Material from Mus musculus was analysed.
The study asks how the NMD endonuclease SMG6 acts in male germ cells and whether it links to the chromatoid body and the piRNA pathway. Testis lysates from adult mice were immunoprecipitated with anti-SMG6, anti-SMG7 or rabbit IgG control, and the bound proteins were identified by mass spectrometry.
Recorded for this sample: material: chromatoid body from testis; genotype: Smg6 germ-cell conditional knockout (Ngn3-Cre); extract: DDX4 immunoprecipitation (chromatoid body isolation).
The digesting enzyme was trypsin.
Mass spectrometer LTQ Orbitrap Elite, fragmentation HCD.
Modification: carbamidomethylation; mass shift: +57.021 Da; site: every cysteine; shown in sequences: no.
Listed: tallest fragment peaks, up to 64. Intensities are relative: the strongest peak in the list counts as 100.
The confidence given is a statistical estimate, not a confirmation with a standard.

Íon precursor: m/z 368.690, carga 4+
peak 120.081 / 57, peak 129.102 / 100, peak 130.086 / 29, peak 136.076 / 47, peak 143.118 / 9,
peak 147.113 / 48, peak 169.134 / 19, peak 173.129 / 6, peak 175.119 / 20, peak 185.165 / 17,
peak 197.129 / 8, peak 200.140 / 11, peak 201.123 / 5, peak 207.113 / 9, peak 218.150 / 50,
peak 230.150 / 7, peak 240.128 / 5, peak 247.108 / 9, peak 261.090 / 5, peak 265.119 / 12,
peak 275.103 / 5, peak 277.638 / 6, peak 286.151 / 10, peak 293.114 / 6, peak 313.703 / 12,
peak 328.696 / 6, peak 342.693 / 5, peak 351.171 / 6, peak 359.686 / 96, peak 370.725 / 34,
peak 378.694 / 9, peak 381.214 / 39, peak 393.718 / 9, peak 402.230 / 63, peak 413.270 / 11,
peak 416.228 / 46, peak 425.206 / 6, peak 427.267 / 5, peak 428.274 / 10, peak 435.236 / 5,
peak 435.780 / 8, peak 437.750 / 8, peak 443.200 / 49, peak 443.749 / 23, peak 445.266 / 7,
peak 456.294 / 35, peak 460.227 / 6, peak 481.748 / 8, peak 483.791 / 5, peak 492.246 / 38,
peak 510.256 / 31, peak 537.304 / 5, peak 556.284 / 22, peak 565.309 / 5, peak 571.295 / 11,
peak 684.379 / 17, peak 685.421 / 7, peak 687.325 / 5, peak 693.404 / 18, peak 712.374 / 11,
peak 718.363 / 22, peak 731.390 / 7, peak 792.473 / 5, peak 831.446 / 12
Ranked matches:
- FKGRNDLMEYAK (99%)
Share of listed intensity explained: 59%; Order not fixed by the main ion series: F1-D6
Peak identities: 147.113 y1, 218.150 y2, 381.214 y3, 510.256 y4, 718.363 b6, 359.686 b6 2+, 240.128 b6 3+, 831.446 b7, 416.228 b7 2+, 481.748 b8 2+, 129.102 y1-H2O, 130.086 y1-NH3, 200.140 y2-H2O, 201.123 y2-NH3, 492.246 y4-H2O, 351.171 b6-NH3 2+, 261.090 int. ME, 265.119 int. EY-CO, 275.103 int. EY-H2O, 293.114 int. EY, 443.200 int. GRND, 120.081 immonium F, 136.076 immonium Y